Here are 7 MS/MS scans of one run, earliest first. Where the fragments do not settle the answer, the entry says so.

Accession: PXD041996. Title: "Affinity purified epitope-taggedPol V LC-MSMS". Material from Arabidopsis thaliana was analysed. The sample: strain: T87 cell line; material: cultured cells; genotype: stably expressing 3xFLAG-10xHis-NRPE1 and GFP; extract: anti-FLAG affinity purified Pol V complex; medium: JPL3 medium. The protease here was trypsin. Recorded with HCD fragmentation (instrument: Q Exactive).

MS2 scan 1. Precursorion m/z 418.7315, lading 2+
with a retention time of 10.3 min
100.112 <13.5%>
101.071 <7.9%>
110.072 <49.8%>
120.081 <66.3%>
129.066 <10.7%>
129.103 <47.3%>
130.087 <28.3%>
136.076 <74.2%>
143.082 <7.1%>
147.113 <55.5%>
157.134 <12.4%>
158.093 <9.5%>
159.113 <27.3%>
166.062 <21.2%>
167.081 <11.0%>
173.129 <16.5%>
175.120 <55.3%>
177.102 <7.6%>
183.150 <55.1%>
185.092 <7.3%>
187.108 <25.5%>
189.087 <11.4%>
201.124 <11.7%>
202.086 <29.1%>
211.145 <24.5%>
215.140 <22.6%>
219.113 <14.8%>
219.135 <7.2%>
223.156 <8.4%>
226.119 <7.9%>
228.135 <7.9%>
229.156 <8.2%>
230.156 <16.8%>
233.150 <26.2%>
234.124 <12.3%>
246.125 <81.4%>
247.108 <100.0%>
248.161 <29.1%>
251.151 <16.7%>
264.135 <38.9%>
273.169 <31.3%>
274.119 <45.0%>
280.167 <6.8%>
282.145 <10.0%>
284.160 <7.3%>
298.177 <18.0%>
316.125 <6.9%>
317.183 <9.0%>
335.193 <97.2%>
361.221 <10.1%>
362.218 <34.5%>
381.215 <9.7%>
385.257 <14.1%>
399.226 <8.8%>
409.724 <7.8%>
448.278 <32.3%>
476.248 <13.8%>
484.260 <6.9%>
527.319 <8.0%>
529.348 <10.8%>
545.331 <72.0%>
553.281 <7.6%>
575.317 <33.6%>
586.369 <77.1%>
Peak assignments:
* 335.193 = y3
* 136.076 = Y immonium
* 545.331 = y5
* 147.113 = y1
* 129.103 = y1-H2O
* 274.119 = b2-H2O
* 264.135 = a2
* 448.278 = y4
* 273.169 = y5(2+)
* 248.161 = y2
* 130.087 = y1-NH3
* 298.177 = PIS internal
* 317.183 = y3-H2O
* 399.226 = PIST internal
* 527.319 = y5-H2O
* 101.071 = a1
* 409.724 = precursor-H2O(2+)
* 484.260 = b4-H2O
* 280.167 = PIS-H2O internal
Suggested sequence: QYPISTK
Est. probability: 99%
Bond coverage: 5 of 6
Precursor neutral mass: 835.448 Da

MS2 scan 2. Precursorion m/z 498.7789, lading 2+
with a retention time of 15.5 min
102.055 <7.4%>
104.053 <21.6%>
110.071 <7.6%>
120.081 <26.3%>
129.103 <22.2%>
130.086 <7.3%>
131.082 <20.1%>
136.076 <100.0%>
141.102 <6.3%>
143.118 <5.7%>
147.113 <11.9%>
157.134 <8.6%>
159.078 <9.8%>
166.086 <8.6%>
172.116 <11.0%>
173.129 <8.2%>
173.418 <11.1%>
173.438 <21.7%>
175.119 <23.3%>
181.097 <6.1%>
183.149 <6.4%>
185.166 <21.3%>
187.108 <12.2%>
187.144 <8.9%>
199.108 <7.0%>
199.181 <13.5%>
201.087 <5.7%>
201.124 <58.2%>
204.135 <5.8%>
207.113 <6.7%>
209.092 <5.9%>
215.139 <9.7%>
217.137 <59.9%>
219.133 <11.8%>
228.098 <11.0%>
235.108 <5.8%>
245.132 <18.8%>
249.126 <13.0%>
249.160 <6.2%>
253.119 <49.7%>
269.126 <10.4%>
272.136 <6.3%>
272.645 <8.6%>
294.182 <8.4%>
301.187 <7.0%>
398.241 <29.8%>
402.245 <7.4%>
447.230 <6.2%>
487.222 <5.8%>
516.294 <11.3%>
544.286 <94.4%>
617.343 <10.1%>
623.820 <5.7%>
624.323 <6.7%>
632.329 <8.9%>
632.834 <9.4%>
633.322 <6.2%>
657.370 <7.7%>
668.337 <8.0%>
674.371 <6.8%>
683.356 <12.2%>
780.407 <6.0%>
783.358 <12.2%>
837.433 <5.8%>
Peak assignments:
* 544.286 = y5
* 175.119 = y1
* 272.645 = y5(2+)
* 657.370 = y6
* 102.055 = a1
* 199.108 = a2
* 272.136 = y2-NH3
* 447.230 = y4
* 209.092 = b2-H2O
Suggested sequence: EPIIPGTNR
Est. probability: 98%
Bond coverage: 4 of 8
Precursor neutral mass: 995.543 Da

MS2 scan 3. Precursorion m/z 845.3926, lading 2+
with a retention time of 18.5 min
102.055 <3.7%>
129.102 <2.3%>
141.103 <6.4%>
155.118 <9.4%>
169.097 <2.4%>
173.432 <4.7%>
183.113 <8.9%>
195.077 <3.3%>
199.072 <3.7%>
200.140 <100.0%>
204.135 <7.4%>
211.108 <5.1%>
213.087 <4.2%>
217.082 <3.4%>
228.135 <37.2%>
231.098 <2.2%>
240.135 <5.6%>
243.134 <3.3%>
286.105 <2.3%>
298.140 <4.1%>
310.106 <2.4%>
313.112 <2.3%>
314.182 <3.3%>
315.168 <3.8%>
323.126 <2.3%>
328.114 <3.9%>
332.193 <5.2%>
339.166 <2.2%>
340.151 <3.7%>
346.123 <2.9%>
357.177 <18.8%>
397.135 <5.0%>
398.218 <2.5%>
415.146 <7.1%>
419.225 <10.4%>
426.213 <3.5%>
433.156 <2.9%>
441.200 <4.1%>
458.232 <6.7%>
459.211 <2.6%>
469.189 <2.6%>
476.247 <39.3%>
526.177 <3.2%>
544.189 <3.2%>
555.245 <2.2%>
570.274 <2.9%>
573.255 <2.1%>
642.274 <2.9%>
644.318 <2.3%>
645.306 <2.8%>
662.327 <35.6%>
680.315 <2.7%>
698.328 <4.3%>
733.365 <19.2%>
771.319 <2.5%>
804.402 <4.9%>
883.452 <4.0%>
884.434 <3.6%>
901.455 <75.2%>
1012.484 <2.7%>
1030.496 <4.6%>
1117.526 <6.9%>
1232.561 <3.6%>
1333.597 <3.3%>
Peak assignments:
* 200.140 = a2
* 901.455 = y9
* 476.247 = y5
* 228.135 = b2
* 662.327 = y6
* 733.365 = y7
* 357.177 = b3
* 419.225 = y4
* 204.135 = y2
* 1117.526 = y11
* 141.103 = PA-CO internal
* 240.135 = PAA internal
* 332.193 = y3
* 211.108 = b2-NH3
* 804.402 = y8
* 1030.496 = y10
* 213.087 = ET-H2O internal
* 298.140 = EPA internal
* 441.200 = b4-NH3
* 883.452 = y9-H2O
* 328.114 = ETD-H2O internal
* 315.168 = y3-NH3
* 102.055 = E immonium
* 199.072 = TD-H2O internal
* 340.151 = b3-NH3
* 1232.561 = y12
* 884.434 = y9-NH3
* 426.213 = PAAW internal
* 217.082 = TD internal
* 1333.597 = y13
* 243.134 = IE internal
* 314.182 = y3-H2O
* 642.274 = b6-H2O
* 346.123 = ETD internal
* 433.156 = ETDS internal
* 645.306 = y6-NH3
* 1012.484 = y10-H2O
* 459.211 = IETD internal
* 771.319 = b7-H2O
* 169.097 = PA internal
* 129.102 = y1-H2O
* 644.318 = y6-H2O
* 339.166 = b3-H2O
* 555.245 = b5-H2O
* 231.098 = ET internal
* 573.255 = b5
Suggested sequence: NIETDSEPAAWGSQGK
Est. probability: 99%
Bond coverage: 13 of 15
Precursor neutral mass: 1688.771 Da

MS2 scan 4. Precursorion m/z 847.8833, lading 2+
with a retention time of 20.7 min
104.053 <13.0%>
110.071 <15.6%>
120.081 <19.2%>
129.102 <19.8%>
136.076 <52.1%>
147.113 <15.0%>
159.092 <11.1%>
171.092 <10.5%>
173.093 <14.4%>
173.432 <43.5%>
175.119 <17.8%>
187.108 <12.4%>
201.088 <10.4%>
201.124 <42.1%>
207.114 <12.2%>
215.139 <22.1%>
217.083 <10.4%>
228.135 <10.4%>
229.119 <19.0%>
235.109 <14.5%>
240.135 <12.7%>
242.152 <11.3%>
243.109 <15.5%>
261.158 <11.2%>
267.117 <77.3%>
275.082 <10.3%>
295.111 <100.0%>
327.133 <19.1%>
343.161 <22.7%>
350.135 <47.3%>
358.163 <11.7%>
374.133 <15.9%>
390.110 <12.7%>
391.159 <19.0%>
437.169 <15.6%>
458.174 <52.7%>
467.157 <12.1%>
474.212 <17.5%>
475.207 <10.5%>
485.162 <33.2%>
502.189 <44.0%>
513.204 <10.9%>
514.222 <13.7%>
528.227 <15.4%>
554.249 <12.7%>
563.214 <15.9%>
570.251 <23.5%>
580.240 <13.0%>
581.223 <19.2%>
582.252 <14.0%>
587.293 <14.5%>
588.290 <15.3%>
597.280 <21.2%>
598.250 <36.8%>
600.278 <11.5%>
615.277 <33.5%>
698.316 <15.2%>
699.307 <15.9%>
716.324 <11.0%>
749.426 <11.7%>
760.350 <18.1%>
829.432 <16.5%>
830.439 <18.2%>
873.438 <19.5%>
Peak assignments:
* 120.081 = F immonium
* 175.119 = y1
* 390.110 = b3
* 275.082 = b2
Suggested sequence: NC[Carbamidomethyl]DFGGGGNVTEAAIGR
Est. probability: 60%
Precursor neutral mass: 1693.752 Da

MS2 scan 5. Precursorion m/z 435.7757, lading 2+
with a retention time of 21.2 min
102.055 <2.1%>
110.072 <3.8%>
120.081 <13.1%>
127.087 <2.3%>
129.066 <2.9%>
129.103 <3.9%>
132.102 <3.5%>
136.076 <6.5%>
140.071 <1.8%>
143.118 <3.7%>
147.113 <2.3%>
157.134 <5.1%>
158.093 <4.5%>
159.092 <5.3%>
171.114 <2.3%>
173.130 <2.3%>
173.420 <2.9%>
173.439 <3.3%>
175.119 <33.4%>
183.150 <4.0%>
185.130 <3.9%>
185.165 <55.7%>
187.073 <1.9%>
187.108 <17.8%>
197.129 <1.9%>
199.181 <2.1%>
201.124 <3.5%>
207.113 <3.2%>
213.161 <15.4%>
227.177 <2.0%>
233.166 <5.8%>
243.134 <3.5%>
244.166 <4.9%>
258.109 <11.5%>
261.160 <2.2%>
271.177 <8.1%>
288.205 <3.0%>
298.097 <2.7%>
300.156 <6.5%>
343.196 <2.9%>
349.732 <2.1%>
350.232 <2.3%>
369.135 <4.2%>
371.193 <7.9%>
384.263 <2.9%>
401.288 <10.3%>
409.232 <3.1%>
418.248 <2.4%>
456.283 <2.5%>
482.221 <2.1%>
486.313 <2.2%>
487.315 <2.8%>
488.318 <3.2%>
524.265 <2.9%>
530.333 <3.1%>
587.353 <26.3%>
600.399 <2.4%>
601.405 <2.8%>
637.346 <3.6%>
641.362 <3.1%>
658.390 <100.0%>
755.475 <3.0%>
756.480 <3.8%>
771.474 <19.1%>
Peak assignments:
* 658.390 = y6
* 185.165 = a2
* 175.119 = y1
* 587.353 = y5
* 213.161 = b2
* 258.109 = AGE internal
* 401.288 = y3
* 271.177 = y2-NH3
* 371.193 = AGEI internal
* 300.156 = GEI internal
* 158.093 = y1-NH3
* 143.118 = VA-CO internal
* 243.134 = EI internal
* 641.362 = y6-NH3
* 530.333 = y4
* 288.205 = y2
* 129.066 = AG internal
* 384.263 = y3-NH3
* 171.114 = VA internal
* 102.055 = E immonium
* 199.181 = IL-CO internal
* 227.177 = IL internal
* 187.073 = GE internal
Suggested sequence: IVAGEILR
Est. probability: 98%
Bond coverage: 6 of 7
Precursor neutral mass: 869.537 Da

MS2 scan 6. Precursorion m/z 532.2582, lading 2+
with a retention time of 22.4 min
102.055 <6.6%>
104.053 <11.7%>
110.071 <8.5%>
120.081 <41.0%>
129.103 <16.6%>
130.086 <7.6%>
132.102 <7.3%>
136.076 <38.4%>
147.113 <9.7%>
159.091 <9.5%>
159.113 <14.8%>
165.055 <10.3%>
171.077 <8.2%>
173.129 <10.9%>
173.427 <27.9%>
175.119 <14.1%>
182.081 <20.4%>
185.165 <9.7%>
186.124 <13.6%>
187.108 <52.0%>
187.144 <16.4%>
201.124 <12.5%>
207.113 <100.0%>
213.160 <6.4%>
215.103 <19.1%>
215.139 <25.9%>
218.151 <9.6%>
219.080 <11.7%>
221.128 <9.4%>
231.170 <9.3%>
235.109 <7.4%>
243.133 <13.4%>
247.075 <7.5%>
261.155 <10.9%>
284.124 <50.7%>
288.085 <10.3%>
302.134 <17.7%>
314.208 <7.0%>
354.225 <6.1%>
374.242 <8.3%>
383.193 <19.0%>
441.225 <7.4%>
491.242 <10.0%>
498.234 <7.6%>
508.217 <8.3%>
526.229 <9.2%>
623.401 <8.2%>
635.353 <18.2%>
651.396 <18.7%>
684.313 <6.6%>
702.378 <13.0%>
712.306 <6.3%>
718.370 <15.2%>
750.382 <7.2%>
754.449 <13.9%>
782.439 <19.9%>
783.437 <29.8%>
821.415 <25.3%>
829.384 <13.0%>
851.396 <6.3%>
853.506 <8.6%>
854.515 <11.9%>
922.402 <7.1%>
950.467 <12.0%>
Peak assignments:
* 718.370 = y6
* 175.119 = y1
* 104.053 = M immonium
* 219.080 = a2
* 491.242 = y4
* 247.075 = b2
Suggested sequence: DMVNIMQGR
Est. probability: 90%
Bond coverage: 4 of 8
Precursor neutral mass: 1062.502 Da

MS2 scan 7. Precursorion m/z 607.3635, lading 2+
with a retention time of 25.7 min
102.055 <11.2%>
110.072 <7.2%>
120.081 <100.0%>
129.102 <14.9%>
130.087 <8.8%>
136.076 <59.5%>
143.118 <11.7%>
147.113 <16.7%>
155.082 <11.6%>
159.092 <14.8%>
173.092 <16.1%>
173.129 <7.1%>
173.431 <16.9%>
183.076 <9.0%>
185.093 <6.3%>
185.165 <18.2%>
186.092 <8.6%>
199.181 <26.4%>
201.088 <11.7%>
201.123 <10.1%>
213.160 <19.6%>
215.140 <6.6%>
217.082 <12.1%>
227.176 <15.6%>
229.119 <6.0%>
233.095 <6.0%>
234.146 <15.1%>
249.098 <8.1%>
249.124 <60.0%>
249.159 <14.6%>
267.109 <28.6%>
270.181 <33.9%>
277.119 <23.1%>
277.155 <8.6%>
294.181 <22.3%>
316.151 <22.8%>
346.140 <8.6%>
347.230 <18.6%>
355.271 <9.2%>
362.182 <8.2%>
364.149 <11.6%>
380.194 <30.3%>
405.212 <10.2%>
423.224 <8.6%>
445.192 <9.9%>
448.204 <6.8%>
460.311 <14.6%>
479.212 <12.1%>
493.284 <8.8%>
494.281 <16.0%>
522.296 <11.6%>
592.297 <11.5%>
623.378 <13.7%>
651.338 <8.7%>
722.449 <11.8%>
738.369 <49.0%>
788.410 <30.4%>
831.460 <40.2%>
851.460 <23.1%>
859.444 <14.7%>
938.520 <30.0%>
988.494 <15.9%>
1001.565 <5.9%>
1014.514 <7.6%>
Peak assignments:
* 831.460 = y8
* 270.181 = b3
* 213.160 = b2
* 185.165 = a2
* 147.113 = y1
* 129.102 = y1-H2O
* 130.087 = y1-NH3
* 1001.565 = y10
Suggested sequence: VLGIPTANLSTK
Est. probability: 90%
Bond coverage: 4 of 11
Precursor neutral mass: 1212.712 Da